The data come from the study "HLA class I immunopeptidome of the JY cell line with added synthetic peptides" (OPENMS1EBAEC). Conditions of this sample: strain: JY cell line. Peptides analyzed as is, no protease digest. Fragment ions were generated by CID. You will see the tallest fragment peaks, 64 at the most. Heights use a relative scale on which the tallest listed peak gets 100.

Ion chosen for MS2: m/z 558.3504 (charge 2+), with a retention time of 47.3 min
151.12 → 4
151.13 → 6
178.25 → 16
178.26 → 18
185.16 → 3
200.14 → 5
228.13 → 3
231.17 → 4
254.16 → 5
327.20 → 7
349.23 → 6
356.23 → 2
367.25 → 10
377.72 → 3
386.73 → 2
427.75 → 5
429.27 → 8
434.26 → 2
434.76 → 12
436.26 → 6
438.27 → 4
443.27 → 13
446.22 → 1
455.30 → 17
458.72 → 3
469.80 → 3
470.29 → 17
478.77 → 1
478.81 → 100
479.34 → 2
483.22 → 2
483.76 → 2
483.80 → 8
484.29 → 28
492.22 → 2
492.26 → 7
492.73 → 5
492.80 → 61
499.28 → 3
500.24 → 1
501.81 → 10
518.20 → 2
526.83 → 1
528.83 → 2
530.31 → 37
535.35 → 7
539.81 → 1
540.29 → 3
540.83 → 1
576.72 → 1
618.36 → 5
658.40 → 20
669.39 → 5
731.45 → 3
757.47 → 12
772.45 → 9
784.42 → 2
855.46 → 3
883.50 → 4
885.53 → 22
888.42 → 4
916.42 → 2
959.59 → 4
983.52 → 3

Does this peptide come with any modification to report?
No modification to report.

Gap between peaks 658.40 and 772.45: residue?
Gap of 114.05 observed, consistent with residue mass 114.04 for asparagine (N).

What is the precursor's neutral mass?
Result 1114.686 Da; calc: (m/z − 1.00728) × 2.

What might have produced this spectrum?
- RPLYKNIVL (confidence 0.99)

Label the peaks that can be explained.
200.14 NI-CO internal, 228.13 NI internal, 231.17 y2, 254.16 b2, 327.20 NIV internal, 349.23 b3-H2O, 356.23 KNI internal, 367.25 b3, 377.72 b6-H2O++, 386.73 b6++, 434.26 b7-H2O++, 434.76 b7-NH3++, 443.27 b7++, 455.30 KNIV internal, 483.80 b8-H2O++, 484.29 b8-NH3++, 492.80 b8++, 530.31 b4, 658.40 b5, 772.45 b6, 885.53 b7, 959.59 y8